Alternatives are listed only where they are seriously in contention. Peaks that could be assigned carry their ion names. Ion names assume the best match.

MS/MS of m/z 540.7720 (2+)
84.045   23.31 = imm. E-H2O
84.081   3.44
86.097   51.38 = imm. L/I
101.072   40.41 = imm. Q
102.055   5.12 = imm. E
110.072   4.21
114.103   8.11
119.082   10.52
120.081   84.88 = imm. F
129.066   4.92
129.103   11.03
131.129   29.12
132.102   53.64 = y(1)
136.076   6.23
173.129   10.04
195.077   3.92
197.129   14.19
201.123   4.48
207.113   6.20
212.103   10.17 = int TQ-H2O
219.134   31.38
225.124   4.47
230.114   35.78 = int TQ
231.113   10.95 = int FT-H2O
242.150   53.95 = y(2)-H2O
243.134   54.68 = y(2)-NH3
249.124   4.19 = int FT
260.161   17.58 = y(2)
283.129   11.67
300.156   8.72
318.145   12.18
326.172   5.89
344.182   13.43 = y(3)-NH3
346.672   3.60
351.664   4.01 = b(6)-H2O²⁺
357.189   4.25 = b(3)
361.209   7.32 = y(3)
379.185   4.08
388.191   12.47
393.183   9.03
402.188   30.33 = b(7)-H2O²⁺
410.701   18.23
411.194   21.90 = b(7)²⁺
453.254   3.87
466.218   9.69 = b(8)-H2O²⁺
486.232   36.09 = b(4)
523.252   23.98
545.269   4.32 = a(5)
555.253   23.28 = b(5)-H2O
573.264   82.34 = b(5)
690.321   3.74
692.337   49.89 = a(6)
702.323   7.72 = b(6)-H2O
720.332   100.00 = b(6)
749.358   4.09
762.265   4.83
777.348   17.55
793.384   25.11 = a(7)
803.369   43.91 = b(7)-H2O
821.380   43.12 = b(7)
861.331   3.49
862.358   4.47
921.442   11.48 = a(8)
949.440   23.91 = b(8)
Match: REAESFTQL
Match confidence: 99%
Next best: nothing close
PTMs: none
Molecular formula: C46H73N13O17
Monoisotopic mass: 1079.5247 Da
Precursor mass error: +4.4 ppm
Source protein: Nucleolus and neural progenitor protein (NEPRO, Q6NW34)
Protein positions: 362-370
Taxon: Homo sapiens
Residues whose order the peaks leave open: R1-A3

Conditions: Species of origin: Homo sapiens. Sample conditions: strain: HAP1; material: cultured cells; extract: HLA class I immunopeptides (W6/32 immunoprecipitation). Protease digestion: not performed. The instrument was Q Exactive HF, and the fragmentation method was HCD.